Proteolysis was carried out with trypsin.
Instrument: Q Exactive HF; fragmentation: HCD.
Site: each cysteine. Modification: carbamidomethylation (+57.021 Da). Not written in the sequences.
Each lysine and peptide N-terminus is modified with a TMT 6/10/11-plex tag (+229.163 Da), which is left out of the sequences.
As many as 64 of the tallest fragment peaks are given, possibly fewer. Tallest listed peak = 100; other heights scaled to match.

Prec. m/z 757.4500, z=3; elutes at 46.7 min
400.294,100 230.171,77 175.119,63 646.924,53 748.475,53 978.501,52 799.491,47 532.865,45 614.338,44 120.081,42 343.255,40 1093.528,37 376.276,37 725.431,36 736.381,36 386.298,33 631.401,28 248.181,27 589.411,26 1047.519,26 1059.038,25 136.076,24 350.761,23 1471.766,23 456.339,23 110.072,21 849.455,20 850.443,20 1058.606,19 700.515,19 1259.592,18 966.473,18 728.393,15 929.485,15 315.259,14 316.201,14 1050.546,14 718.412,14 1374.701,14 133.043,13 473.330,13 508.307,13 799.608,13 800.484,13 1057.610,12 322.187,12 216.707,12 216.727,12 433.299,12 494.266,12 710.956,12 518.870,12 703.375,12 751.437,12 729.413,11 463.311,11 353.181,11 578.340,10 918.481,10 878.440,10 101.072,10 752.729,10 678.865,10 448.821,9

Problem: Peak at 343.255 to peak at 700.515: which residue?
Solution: The spacing comes out at 357.260. That corresponds to lysine (K) with a TMT 6/10/11-plex tag, residue mass 357.258.

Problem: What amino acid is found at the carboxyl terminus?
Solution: R (arginine).

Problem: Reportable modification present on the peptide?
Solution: Yes. Mods: deamidation on N8.

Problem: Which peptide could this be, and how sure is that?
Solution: LKVPPAIN[+0.9840]QFTQALDR
Match probability: 99%
Lower-ranked matches: none

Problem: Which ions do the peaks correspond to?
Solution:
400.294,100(b3(2+)) 230.171,77(cleaved tag) 175.119,63(y1) 646.924,53(b8(2+)) 748.475,53(?) 978.501,52(y8) 799.491,47(?) 532.865,45(b6(2+)) 614.338,44(?) 120.081,42(Imm-F) 343.255,40(b1) 1093.528,37(y9) 376.276,37(?) 725.431,36(?) 736.381,36(y13(2+)) 386.298,33(?) 631.401,28(?) 248.181,27(?) 589.411,26(b7(2+)) 1047.519,26(?) 1059.038,25(?) 136.076,24(?) 350.761,23(b2(2+)) 1471.766,23(y13) 456.339,23(?) 110.072,21(?) 849.455,20(?) 850.443,20(y7) 1058.606,19(?) 700.515,19(b2) 1259.592,18(?) 966.473,18(?) 728.393,15(?) 929.485,15(?) 315.259,14(a1) 316.201,14(?) 1050.546,14(?) 718.412,14(?) 1374.701,14(y12) 133.043,13(?) 473.330,13(?) 508.307,13(?) 799.608,13(?) 800.484,13(?) 1057.610,12(?) 322.187,12(?) 216.707,12(?) 216.727,12(?) 433.299,12(?) 494.266,12(?) 710.956,12(b9(2+)) 518.870,12(?) 703.375,12(y6) 751.437,12(?) 729.413,11(?) 463.311,11(?) 353.181,11(?) 578.340,10(?) 918.481,10(?) 878.440,10(?) 101.072,10(Imm-Q) 752.729,10(?) 678.865,10(?) 448.821,9(b4(2+))

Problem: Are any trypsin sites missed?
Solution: Uncut after K2; total 1.

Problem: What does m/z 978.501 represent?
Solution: What appears at m/z 978.501 is y8, namely the last 8 residues (QFTQALDR), charge 1+.